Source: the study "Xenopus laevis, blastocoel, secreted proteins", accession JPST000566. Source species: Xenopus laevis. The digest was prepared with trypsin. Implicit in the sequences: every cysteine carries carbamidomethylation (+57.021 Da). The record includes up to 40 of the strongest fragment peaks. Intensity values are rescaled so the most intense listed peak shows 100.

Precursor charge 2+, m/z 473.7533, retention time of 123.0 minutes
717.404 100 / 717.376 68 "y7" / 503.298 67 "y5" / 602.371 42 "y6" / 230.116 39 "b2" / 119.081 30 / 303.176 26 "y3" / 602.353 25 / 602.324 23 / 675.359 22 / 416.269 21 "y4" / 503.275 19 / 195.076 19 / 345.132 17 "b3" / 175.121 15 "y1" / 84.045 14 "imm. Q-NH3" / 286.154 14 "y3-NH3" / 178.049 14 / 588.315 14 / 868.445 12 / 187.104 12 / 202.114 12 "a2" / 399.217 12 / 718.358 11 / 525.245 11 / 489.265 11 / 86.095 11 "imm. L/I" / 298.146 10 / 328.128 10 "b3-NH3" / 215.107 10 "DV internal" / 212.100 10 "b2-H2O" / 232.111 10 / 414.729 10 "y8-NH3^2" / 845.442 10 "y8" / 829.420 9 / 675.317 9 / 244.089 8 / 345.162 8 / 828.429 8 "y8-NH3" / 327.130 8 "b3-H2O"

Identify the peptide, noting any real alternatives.
TQDVSLGAR (firm)

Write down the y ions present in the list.
y1, y3, y4, y5, y6, y7 and y8.

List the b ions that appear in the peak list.
b2 and b3.